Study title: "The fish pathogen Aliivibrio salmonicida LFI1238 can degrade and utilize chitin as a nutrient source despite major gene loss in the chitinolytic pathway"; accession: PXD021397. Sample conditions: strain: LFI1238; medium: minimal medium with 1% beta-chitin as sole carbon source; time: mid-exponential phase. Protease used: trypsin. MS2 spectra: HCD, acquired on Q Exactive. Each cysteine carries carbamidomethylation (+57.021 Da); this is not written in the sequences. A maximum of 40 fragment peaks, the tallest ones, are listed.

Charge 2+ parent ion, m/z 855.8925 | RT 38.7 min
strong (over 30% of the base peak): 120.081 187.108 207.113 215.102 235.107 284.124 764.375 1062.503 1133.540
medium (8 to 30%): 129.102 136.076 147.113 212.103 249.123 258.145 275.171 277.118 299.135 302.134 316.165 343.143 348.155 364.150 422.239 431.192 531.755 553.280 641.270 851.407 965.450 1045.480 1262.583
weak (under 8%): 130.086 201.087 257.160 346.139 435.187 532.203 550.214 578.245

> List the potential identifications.
DVSFEAPNSPNMFQK (0.99)

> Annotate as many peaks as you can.
120.08 (imm. F) | 129.10 (y1-H2O) | 130.09 (y1-NH3) | 147.11 (y1) | 187.11 (a2) | 201.09 (internal-EA) | 207.11 (internal-SF-CO) | 212.10 (internal-PN) | 215.10 (b2) | 235.11 (internal-SF) | 249.12 (internal-FE-CO) | 257.16 (y2-H2O) | 258.15 (y2-NH3) | 275.17 (y2) | 277.12 (internal-FE) | 284.12 (b3-H2O) | 299.14 (internal-PNS) | 302.13 (b3) | 343.14 (internal-PNM) | 346.14 (internal-SFE-H2O) | 348.16 (internal-FEA) | 364.15 (internal-SFE) | 422.24 (y3) | 431.19 (b4-H2O) | 435.19 (internal-SFEA) | 531.76 (y9++) | 553.28 (y4) | 578.25 (b5) | 641.27 (internal-PNSPNM) | 764.38 (y6) | 851.41 (y7) | 965.45 (y8) | 1045.48 (y9-NH3) | 1062.50 (y9) | 1133.54 (y10) | 1262.58 (y11)

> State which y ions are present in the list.
y1, y2, y3, y4, y6, y7, y8, y9, y10 and y11.